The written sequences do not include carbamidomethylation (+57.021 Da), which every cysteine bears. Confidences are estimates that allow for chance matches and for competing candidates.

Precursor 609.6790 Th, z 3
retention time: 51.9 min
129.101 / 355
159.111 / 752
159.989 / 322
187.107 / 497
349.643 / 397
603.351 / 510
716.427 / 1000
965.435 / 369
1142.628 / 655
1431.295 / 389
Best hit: SVVATGGLPDTILLNSAAK
Probability: 60%
Observed mass: 1826.015 Da
What each peak is: 603.351 (y6+); 716.427 (y7+); 1142.628 (y11+); 187.107 (b2+); 129.101 (y1-H2O+); 159.111 (a2+)

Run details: This one is from Caenorhabditis elegans. Immunoprecipitation-mass spectrometry was used to identify protein components of PGL granules in heat-stressed Caenorhabditis elegans embryos. GFP::PGL-3 was pulled down with GFP-Trap beads from extracts of embryos grown at 26 °C and compared with a GFP-only control pull-down. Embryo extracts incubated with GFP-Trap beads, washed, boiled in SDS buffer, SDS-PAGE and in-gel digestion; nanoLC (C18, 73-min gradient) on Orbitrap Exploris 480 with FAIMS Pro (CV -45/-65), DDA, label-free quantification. Enzyme used for proteolysis: trypsin. Peptides were fragmented with HCD and the spectra were recorded on Orbitrap Exploris 480.